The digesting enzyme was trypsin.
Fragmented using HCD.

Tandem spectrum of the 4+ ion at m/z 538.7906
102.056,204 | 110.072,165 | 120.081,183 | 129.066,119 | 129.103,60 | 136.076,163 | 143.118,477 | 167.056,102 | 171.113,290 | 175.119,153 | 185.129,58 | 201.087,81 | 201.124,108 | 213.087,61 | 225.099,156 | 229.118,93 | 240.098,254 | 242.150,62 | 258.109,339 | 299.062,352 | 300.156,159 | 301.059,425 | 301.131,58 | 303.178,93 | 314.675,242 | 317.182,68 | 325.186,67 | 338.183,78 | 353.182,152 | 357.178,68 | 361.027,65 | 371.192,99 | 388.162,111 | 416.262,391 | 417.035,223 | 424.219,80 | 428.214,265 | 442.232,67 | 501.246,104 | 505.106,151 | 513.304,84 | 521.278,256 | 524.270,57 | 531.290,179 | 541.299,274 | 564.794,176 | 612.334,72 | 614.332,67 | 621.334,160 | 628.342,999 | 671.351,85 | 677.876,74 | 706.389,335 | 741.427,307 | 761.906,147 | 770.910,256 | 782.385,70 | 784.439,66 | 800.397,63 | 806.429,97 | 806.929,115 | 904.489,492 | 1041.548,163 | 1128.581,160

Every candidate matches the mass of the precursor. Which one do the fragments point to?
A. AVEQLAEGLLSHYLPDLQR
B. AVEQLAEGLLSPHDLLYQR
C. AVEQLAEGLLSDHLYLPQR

Result: A, AVEQLAEGLLSHYLPDLQR. Totals of matched b and y ions: 22 for A, 16 for B and 17 for C.

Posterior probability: 99%
Peak labels: Imm-E 102.056; Imm-H 110.072; Imm-Y 136.076; a2 143.118; b2 171.113; y1 175.119; internal LA 185.129; internal AE 201.087; internal LS 201.124; internal PD 213.087; internal SH 225.099; internal VE 229.118; internal EQ-H2O 240.098; internal QL 242.150; internal EQ 258.109; b3 300.156; internal HY 301.131; y2 303.178; y5++ 314.675; internal LSH 338.183; internal EQL-H2O 353.182; internal VEQ 357.178; internal EQL 371.192; internal SHY 388.162; y3 416.262; b4 428.214; internal EQLA 442.232; internal LSHY 501.246; a5 513.304; y8++ 521.278; b5-NH3 524.270; y4 531.290; b5 541.299; y9++ 564.794; b6 612.334; y10++ 621.334; y5 628.342; y11++ 677.876; y12++ 706.389; y6 741.427; y13-H2O++ 761.906; y13++ 770.910; y14++ 806.429; y14++ 13C 806.929; y7 904.489; y8 1041.548; y9 1128.581